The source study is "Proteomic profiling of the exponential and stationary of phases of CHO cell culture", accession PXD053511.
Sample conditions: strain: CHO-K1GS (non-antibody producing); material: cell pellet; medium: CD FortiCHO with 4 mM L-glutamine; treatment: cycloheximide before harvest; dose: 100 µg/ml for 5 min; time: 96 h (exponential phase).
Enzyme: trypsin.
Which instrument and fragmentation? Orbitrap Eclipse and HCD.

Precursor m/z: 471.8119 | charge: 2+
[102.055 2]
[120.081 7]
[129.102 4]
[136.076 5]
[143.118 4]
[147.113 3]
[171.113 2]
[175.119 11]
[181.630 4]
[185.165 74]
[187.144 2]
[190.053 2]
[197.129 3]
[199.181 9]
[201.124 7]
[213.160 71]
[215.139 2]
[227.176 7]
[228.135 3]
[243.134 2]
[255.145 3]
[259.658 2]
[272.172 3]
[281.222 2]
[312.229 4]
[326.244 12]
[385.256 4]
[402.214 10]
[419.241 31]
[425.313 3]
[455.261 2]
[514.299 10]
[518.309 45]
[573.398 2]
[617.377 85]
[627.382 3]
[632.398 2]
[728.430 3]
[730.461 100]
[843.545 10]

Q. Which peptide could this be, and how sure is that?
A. VLIVVPFR
Chance of being right: 98%
Not ruled out: none close

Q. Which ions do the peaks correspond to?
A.
ion	m/z
Imm-F	120.081
y1	175.119
a2	185.165
int. VP	197.129
int. LI-CO	199.181
b2	213.160
int. LI	227.176
y4(2+)	259.658
int. IVV	312.229
b3	326.244
y3-NH3	402.214
y3	419.241
b4	425.313
y4	518.309
y5	617.377
y6	730.461
y7	843.545

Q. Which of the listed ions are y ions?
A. y1, y3, y4, y5, y6 and y7.

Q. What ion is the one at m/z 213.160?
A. m/z 213.160: b2, the first 2 residues (VL), charge 1+.